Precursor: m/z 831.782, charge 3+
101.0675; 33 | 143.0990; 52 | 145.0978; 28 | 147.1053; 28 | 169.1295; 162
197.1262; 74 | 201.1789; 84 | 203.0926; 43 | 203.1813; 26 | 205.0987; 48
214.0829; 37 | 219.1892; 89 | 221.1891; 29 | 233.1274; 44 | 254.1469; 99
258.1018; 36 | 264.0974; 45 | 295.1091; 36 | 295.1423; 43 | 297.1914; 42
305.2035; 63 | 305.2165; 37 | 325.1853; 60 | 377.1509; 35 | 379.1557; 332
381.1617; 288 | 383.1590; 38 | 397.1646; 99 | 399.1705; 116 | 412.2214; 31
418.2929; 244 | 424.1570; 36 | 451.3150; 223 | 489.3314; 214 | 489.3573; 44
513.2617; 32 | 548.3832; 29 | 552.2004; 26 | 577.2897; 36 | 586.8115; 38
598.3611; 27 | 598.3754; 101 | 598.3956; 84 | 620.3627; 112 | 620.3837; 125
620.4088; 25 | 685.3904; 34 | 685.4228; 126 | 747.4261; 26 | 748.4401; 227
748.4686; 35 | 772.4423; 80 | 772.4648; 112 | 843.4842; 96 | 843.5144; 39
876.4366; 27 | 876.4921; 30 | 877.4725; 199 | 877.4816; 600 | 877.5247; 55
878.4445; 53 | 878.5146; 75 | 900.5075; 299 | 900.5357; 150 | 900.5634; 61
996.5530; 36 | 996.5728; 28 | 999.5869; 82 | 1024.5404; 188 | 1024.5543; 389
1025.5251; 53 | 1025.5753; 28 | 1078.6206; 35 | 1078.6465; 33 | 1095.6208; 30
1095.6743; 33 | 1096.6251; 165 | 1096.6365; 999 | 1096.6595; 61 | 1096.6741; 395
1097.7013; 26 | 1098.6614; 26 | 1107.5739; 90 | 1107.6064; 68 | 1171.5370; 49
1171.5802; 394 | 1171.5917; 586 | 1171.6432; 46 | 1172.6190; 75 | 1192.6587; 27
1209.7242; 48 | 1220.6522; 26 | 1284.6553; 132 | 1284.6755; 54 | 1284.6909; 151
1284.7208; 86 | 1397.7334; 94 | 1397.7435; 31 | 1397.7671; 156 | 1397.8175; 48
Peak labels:
ion	m/z
int(PVG)	254.1469
int(PVGA)	325.1853
b1	418.2929
y1	451.3150
b2	489.3314
y2	598.3956
b3	620.3837
y3	685.4228
b4	748.4401
y4	772.4423
y5	843.4842
b5	877.4725
y6	900.5075
y7	999.5869
b6	1024.5404
y8-18	1078.6206
y8	1096.6251
b7-64	1107.5739
b7	1171.5802
y9	1209.7242
b8	1284.6553
b9	1397.7435
ID: [iTRAQ8plex]-LAMQEFM[Oxidation]ILPVGASSFK[iTRAQ8plex]
Estimated confidence: 99%
Molecular formula: C100[13C]14H185N25[15N]2O30S2
Calculated mass: 2492.3632 Da
Explained intensity: 30%
Backbone bonds with an ion: 16 of 16
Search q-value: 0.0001
Residues whose order the peaks leave open: none

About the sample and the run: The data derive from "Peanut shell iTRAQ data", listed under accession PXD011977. Source species: Arachis hypogaea. Peptides were generated by digestion with trypsin. Mass spectrometer used: TripleTOF 5600.